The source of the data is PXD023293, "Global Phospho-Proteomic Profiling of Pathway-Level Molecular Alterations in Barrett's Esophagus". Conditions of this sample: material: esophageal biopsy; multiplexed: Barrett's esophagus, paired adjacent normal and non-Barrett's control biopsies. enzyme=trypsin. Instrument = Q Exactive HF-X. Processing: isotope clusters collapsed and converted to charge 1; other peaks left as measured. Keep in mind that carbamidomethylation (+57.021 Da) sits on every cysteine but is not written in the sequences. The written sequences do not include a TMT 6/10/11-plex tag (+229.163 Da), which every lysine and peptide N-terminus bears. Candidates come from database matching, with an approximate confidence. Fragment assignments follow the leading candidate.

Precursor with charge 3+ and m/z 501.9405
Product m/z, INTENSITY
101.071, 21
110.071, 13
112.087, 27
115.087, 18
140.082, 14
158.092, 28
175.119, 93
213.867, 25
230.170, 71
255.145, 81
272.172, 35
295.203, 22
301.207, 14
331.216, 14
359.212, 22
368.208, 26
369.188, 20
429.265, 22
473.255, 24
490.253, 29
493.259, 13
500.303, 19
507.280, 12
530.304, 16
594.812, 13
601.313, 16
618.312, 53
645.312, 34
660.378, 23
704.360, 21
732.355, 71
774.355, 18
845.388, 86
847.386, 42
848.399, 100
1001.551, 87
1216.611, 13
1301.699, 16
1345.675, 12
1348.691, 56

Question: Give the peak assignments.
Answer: 175.12 = y1, 660.38 = y5, 301.21 = b1, 429.27 = b2, 500.30 = b3, 1216.61 = b9, 158.09 = y1-NH3, 101.07 = immonium Q, 112.09 = immonium R-NH3, 230.17 = intact tag

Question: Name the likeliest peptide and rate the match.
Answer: {"AQAQTDRESLR": 0.99}

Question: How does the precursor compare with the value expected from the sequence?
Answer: Theoretical m/z 501.9407; mass error -0.5 ppm.